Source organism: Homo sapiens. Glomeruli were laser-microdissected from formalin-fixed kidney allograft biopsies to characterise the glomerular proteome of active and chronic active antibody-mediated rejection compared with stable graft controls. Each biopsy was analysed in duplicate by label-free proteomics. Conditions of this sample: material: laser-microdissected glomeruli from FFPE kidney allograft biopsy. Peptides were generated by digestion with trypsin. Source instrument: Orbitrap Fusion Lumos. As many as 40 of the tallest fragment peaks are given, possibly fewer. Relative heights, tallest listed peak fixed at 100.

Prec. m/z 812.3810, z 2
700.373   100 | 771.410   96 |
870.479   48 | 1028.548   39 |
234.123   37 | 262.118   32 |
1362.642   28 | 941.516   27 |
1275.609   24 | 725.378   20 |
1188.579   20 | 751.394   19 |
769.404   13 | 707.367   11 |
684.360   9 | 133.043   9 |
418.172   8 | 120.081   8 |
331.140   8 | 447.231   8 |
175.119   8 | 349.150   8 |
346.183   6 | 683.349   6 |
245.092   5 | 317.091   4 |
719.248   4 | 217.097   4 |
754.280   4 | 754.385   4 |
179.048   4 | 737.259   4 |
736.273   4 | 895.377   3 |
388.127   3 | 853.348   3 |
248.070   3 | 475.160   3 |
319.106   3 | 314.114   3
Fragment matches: {"175.119": "y1 +R", "346.183": "y3 +GN", "447.231": "y4 +T", "700.373": "y6 +PK[Formyl]", "771.410": "y7 +A", "870.479": "y8 +V", "941.516": "y9 +A", "1028.548": "y10 +S", "1188.579": "y11 +C[Carbamidomethyl]", "1275.609": "y12 +S", "1362.642": "y13 +S", "262.118": "b2 +NF", "349.150": "b3 +S", "754.280": "b7", "853.348": "b8 +V", "683.349": "y6-NH3", "754.385": "y7-NH3", "245.092": "b2-NH3", "331.140": "b3-H2O", "418.172": "b4-H2O", "736.273": "b7-H2O", "737.259": "b7-NH3", "234.123": "a2", "248.070": "int(SC[Carbamidomethyl])", "319.106": "int(C[Carbamidomethyl]SA)", "120.081": "immonium F", "133.043": "immonium C(cam)"}
Likeliest peptide: NFSSC[Carbamidomethyl]SAVAPK[Formyl]TGNR, fairly confident, 90%
PTMs: carbamidomethylation on C5 and formylation on K11; Molecular formula: C66H106N22O24S; Monoisotopic mass: 1622.7471 Da; Error: +0.2 ppm; Explained intensity: 84%; Backbone bonds with an ion: 11 of 14; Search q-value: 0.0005; From protein: Keratin, type II cuticular Hb5 (KRT85, P78386); Residues: 17-31; Protein's organism: Homo sapiens; Order not fixed by the main ion series: N1-F2, P10-K11, G13-N14